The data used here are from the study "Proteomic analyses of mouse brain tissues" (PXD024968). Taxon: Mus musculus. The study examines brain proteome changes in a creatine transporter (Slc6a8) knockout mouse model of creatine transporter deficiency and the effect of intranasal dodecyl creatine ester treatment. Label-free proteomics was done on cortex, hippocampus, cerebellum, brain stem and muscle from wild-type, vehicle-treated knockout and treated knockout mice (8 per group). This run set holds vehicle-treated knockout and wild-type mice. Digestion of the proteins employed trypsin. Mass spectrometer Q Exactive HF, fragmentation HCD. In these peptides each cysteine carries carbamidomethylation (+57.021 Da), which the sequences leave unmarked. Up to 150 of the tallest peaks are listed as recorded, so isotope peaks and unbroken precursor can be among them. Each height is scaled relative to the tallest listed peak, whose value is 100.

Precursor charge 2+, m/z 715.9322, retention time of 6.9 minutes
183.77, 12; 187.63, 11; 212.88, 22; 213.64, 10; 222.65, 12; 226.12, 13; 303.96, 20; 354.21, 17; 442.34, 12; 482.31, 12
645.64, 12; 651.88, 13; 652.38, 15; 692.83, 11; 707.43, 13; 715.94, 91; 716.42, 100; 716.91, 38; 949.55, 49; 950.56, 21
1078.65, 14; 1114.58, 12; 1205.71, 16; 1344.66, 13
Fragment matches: 949.55: y(8), 1205.71: y(10) +QK, 651.88: y(11)++ +P, 354.21: b(3) +KPQ, 482.31: b(4) +K, 652.38: y(11)++ M+1, 950.56: y(8) M+1
Assignment: KPQKPIPRPQNK
Match probability: 90%
Next best: none close
Modifications: none
Calculated mass: 1429.8518 Da
Precursor mass error: -1.3 ppm
Matched intensity: 26%
Bond coverage: 4 of 11
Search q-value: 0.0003
Protein's organism: Mus musculus
Precursor neutral mass: 1429.850 Da
Residues whose order the peaks leave open: P5-K12